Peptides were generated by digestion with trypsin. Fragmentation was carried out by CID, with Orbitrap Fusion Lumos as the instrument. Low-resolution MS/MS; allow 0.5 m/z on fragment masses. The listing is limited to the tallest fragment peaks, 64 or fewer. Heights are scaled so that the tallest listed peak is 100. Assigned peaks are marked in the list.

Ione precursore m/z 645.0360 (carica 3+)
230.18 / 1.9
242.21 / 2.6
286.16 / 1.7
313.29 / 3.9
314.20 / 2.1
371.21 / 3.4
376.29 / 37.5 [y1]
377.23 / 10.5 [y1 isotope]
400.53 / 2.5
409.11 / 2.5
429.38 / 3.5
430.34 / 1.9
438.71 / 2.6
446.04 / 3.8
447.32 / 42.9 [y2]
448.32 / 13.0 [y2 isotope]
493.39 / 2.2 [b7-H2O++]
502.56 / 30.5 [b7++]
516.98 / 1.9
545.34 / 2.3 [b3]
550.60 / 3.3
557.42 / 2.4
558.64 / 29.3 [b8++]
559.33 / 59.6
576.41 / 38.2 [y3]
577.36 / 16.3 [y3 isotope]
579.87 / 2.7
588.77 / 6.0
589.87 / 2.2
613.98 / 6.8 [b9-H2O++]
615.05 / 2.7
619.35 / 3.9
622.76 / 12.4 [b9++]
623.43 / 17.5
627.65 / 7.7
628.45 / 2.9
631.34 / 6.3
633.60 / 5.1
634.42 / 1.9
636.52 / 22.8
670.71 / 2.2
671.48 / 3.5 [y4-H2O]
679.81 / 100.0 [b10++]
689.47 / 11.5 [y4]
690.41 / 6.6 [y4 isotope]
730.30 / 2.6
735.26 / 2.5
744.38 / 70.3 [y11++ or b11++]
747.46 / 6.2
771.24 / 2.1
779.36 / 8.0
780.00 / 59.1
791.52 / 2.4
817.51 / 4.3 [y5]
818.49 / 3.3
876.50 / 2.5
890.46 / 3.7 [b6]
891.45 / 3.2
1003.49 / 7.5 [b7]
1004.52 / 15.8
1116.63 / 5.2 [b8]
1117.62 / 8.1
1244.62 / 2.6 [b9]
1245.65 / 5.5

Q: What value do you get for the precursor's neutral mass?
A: 1932.086 Da, i.e. (m/z − 1.00728) × 3.

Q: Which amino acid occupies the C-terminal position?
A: Lysine (K).

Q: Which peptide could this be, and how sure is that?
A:
1. [TMT6plex]-ESVSEELLQLEAK[TMT6plex] - 0.99

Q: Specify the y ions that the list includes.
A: y1, y2, y3, y4 and y5.

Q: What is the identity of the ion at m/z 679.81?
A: The peak at m/z 679.81 belongs to b10++, i.e. the first 10 residues (ESVSEELLQL), charge 2+.

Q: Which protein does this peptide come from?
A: Exostosin-like 3 (EXTL3, O43909), residues 87 to 99.